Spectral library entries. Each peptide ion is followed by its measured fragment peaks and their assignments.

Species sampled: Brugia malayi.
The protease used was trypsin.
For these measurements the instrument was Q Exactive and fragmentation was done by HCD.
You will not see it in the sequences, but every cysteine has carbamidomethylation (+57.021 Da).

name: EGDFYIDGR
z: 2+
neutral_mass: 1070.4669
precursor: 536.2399
moz: [100.05, 101.07, 102.05, 103.05, 110.07, 112.09, 113.07, 115.09, 116.07, 119.05, 120.08, 126.09, 129.07, 129.10, 130.09, 136.08, 141.07, 143.12, 147.11, 157.13, 158.09, 159.08, 159.11, 169.06, 169.13, 171.11, 172.11, 173.09, 175.12, 182.08, 189.12, 196.14, 197.13, 198.09, 199.18, 201.12, 214.15, 215.11, 224.14, 225.12, 232.14, 235.11, 242.15, 249.16, 263.14, 276.10, 283.14, 284.09, 295.16, 302.10, 310.21, 330.14, 337.22, 338.21, 347.17, 355.23, 403.16, 431.15, 460.25, 518.30, 594.22, 623.31, 770.38, 885.41]
RelativeIntensity: [3, 4, 9, 6, 7, 6, 3, 4, 4, 3, 100, 5, 5, 7, 3, 40, 9, 5, 4, 4, 15, 3, 3, 13, 4, 3, 4, 4, 12, 4, 4, 20, 19, 3, 3, 3, 21, 9, 16, 4, 71, 9, 15, 7, 7, 6, 5, 13, 5, 4, 3, 4, 5, 4, 28, 12, 13, 9, 35, 10, 4, 34, 9, 4]
annotation: [null, null, "a1", null, null, "imm R-NH3", null, null, null, null, "imm F", null, null, null, null, "imm Y", null, null, null, null, "y1-NH3", "a2", null, "b2-H2O", null, null, null, null, "y1", null, null, null, null, null, null, null, null, "y2-NH3", null, null, "y2", null, null, null, null, null, null, "b3-H2O", null, "b3", null, "y3-NH3", null, null, "y3", null, null, "b4-H2O", "y4", null, "b5-H2O", "y5", "y6", "y7"]
Certainty: 99%

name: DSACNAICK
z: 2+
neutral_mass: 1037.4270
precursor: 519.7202
moz: [101.07, 102.05, 110.07, 115.05, 115.09, 116.02, 120.08, 129.10, 130.05, 130.09, 131.08, 131.12, 133.04, 136.08, 139.05, 141.07, 147.11, 155.08, 156.08, 157.06, 157.13, 158.09, 159.08, 166.05, 167.09, 169.06, 173.13, 175.07, 175.12, 183.11, 184.07, 185.06, 186.09, 203.07, 215.05, 228.10, 230.06, 232.07, 256.09, 258.05, 262.08, 271.12, 272.11, 274.12, 275.08, 289.13, 290.08, 290.12, 299.06, 299.17, 307.14, 329.09, 346.12, 417.15, 418.69, 420.23, 433.25, 468.27, 491.26, 605.30, 619.21, 650.28, 765.34, 836.37]
RelativeIntensity: [7, 7, 16, 15, 10, 12, 11, 53, 36, 37, 10, 6, 71, 8, 11, 9, 44, 10, 11, 16, 7, 15, 7, 8, 17, 7, 7, 56, 16, 7, 9, 71, 18, 23, 7, 9, 9, 18, 28, 11, 7, 6, 12, 11, 34, 21, 12, 15, 29, 14, 100, 8, 49, 12, 6, 22, 20, 9, 17, 32, 6, 7, 41, 26]
annotation: [null, null, null, null, null, null, null, "y1-H2O", null, "y1-NH3", "internal-SA-CO", null, "imm C(cam)", null, null, "internal-SA-H2O", "y1", null, null, null, null, "internal-NA-CO", "internal-SA", null, null, null, null, "a2", null, null, null, "b2-H2O", "internal-NA", "b2", null, null, null, "internal-AC", "b3-H2O", null, null, null, null, "internal-IC", "internal-CN", "y2-H2O", null, "y2-NH3", null, "internal-NAI", "y2", null, "internal-ACN", "internal-ACNA", "y7++", "y3", null, null, "y4", "y5", "b6", null, "y6", "y7"]
Certainty: 99%

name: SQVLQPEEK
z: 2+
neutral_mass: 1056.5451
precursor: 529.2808
moz: [101.07, 101.83, 102.06, 105.07, 110.07, 120.14, 125.51, 129.10, 130.09, 147.11, 156.65, 157.10, 164.03, 181.06, 183.11, 199.07, 199.11, 208.11, 216.10, 227.10, 242.15, 258.14, 276.16, 287.17, 315.17, 356.14, 387.19, 405.12, 433.19, 443.27, 484.24, 484.86, 502.25, 565.95, 585.12, 606.53, 612.30, 613.28, 617.13, 630.31, 654.13, 717.02, 743.39, 842.46]
RelativeIntensity: [22, 3, 4, 67, 12, 3, 3, 19, 12, 4, 3, 6, 7, 36, 3, 9, 19, 6, 100, 16, 6, 20, 14, 3, 30, 17, 7, 4, 3, 3, 3, 3, 55, 3, 4, 4, 14, 12, 3, 7, 3, 3, 29, 42]
annotation: ["imm Q", null, "imm E", null, null, null, null, "y1-H2O", "y1-NH3", "y1", null, null, null, null, null, "b2-NH3", "internal-PE-CO", null, "b2", "internal-PE", "internal-LQ", "y2-H2O", "y2", "a3", "b3", "internal-PEE", "y3-H2O", null, null, null, "y4-H2O", null, "y4", null, null, null, "y5-H2O", "y5-NH3", null, "y5", null, null, "y6", "y7"]
Certainty: 99%